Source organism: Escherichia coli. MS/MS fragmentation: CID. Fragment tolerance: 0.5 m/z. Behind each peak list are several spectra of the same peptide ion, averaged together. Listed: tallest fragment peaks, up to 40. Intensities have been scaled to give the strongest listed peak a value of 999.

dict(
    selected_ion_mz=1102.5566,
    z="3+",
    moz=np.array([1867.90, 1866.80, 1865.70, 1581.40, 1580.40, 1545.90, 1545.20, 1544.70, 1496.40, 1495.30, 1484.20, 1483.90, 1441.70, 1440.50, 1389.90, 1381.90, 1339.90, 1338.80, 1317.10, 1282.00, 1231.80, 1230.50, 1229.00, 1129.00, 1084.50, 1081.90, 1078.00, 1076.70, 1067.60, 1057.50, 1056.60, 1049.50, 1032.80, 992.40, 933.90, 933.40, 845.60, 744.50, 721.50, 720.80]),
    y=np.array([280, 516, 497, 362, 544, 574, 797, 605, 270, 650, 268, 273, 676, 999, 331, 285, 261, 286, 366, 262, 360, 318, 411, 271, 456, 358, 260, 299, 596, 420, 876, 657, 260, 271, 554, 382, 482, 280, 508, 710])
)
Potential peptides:
1. GAIVGMTGYGESAPADKLFPFFGFTAENIVAK, 90%
Chemical formula: C154H229N35O44S | Monoisotopic mass: 3304.6478 Da | Bond coverage: 13 of 31 | From protein: Transketolase 2 (tktB, P33570) | Position in protein: 626-657 | Species: Escherichia coli | Stretches of unproven order: G1-T7, G8-Y9, G10-A13, P14-F19, P20-F22, N28-I29
What each peak is:
mz,ion
720.80,y13^2+
744.50,y7
845.60,y8
933.90,b19^2+
992.40,y9
1049.50,y10
1056.60,y19^2+
1129.00,b22^2+
1229.00,y23^2+
1282.00,b25^2+
1317.10,b26^2+
1338.80,y25^2+
1381.90,b27^2+
1440.50,y13
1441.70,y13 isotope
1495.30,b29^2+
1545.20,b30^2+
1580.40,b31^2+
1865.70,b19
1866.80,b19 isotope